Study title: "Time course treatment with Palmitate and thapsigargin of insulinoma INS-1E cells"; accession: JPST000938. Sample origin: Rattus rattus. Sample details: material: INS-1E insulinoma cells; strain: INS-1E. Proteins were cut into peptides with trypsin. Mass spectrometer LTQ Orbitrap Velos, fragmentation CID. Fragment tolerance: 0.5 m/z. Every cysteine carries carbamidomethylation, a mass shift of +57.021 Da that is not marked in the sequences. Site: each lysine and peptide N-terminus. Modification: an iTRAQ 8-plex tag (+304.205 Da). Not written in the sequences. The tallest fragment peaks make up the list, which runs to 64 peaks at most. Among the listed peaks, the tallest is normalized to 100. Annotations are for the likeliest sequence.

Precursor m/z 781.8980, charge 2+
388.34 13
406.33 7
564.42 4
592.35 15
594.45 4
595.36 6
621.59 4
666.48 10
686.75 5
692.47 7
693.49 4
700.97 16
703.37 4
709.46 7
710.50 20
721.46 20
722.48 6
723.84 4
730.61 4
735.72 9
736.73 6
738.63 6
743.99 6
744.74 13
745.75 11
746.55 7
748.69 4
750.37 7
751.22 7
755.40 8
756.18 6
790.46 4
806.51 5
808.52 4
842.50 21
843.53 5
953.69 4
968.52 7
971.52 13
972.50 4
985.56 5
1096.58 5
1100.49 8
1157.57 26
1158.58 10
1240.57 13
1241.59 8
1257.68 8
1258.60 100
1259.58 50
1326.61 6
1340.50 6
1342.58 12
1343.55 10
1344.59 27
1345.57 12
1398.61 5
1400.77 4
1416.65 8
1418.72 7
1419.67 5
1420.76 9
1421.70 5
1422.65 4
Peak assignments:
m/z 595.36: y3+
m/z 755.40: y4+
m/z 842.50: y5+
m/z 971.52: y6+
m/z 1100.49: y7+
m/z 1157.57: y8+
m/z 406.33: b1+
m/z 592.35: b3+
m/z 721.46: b4+
m/z 808.52: b5+
m/z 968.52: b6+
m/z 1400.77: b7+
m/z 700.97: b7++
m/z 703.37: b4-H2O+
m/z 790.46: b5-H2O+
m/z 564.42: a3+
m/z 722.48: b4+ iso1
m/z 843.53: y5+ iso1
m/z 972.50: y6+ iso1
m/z 1158.58: y8+ iso1
Best candidate: TGEESCKSG
Assignment confidence: 0.99
Close rivals: none found
Calculated mass: 1561.7867 Da; Precursor error: -3.4 ppm; Precursor neutral mass: 1561.781 Da